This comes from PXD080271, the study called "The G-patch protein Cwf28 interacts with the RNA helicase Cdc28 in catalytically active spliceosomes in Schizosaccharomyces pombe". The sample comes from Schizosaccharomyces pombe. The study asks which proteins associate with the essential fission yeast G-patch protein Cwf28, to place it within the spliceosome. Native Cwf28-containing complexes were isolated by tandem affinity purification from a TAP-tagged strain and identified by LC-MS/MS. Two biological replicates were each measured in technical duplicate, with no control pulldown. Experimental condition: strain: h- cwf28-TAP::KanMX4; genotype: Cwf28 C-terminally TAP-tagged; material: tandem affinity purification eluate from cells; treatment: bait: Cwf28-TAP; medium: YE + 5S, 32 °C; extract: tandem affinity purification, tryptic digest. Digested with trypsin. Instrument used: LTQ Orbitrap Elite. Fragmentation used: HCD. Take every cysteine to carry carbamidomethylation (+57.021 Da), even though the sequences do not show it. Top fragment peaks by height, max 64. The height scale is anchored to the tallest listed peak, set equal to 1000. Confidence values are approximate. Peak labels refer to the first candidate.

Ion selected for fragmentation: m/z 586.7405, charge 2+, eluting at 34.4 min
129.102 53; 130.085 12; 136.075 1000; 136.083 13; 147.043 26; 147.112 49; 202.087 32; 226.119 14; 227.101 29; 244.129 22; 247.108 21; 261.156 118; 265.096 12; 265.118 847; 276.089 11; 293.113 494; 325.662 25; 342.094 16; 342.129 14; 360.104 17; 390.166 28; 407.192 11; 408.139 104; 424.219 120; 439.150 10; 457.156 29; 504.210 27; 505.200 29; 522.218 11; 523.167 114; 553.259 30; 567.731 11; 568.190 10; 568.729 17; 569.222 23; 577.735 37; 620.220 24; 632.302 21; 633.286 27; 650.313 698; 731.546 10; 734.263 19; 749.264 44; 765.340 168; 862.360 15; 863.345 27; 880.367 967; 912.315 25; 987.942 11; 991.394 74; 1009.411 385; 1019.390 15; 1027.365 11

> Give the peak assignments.
129.102: y1-H2O; 130.085: y1-NH3; 136.075: imm Y; 147.112: y1; 227.101: internal PE; 244.129: y2-NH3; 261.156: y2; 265.118: a2; 293.113: b2; 325.662: y5++; 342.094: internal EDD-H2O; 342.129: internal DPE; 360.104: internal EDD; 390.166: internal PEY; 407.192: y3-NH3; 408.139: b3; 424.219: y3; 457.156: internal EDDP; 504.210: internal PEYN; 523.167: b4; 553.259: y4; 577.735: p-H2O++; 620.220: b5; 632.302: y5-H2O; 633.286: y5-NH3; 650.313: y5; 749.264: b6; 765.340: y6; 862.360: y7-H2O; 863.345: y7-NH3; 880.367: y7; 991.394: y8-H2O; 1009.411: y8

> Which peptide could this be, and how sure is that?
YEDDPEYNK - 0.99

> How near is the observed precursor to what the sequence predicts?
The theoretical m/z is 586.7408, which gives an error of -0.4 ppm.

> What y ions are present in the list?
y1, y2, y3, y4, y5, y6, y7 and y8.